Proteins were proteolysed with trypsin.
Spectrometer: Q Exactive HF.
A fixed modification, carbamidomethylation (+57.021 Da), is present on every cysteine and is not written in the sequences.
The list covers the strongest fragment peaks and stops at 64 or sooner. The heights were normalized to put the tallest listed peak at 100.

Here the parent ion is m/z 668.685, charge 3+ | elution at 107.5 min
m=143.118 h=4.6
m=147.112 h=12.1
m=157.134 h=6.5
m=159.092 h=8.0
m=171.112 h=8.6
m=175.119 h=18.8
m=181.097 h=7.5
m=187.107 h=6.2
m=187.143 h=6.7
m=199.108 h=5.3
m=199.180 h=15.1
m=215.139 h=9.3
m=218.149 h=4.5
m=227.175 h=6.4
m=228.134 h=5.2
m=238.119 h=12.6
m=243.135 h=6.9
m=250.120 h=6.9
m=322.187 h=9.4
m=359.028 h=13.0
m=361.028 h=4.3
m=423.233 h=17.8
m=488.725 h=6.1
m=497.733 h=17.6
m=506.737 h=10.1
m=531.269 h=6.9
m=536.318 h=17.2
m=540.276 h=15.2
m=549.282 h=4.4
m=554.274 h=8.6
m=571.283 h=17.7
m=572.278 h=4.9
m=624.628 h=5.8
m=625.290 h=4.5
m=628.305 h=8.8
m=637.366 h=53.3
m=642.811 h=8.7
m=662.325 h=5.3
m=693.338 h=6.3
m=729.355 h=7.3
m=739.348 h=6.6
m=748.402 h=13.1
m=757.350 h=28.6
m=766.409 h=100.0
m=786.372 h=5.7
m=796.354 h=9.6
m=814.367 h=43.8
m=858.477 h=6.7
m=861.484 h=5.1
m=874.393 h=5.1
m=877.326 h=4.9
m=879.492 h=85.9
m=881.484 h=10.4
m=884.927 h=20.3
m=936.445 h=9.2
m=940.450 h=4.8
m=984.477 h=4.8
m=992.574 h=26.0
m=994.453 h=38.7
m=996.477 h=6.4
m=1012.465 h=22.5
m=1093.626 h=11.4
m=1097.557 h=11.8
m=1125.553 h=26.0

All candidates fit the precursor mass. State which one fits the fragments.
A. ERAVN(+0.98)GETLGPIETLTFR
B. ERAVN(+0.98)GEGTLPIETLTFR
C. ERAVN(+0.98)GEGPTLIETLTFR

Answer: C
Tally of matched b and y ions: 11 for A, 12 for B and 16 for C.

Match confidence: very likely, 95%
Ions assigned:
175.119: y1 +R
322.187: y2 +F
423.233: y3 +T
536.318: y4 +L
637.366: y5 +T
766.409: y6 +E
879.492: y7 +I
992.574: y8 +L
1093.626: y9 +T
571.283: b5
628.305: b6 +G
757.350: b7 +E
814.367: b8 +G
1012.465: b10 +PT
506.737: b10 2+
1125.553: b11 +L
748.402: y6-H2O
861.484: y7-H2O
796.354: b8-H2O
994.453: b10-H2O
497.733: b10-H2O 2+
554.274: b11-H2O 2+
729.355: a7
786.372: a8
984.477: a10
1097.557: a11
143.118: internal-AV-CO
171.112: internal-AV
181.097: internal-PT-H2O
187.143: internal-TL-CO
199.108: internal-PT
199.180: internal-LI-CO
215.139: internal-TL
227.175: internal-LI
243.135: internal-IE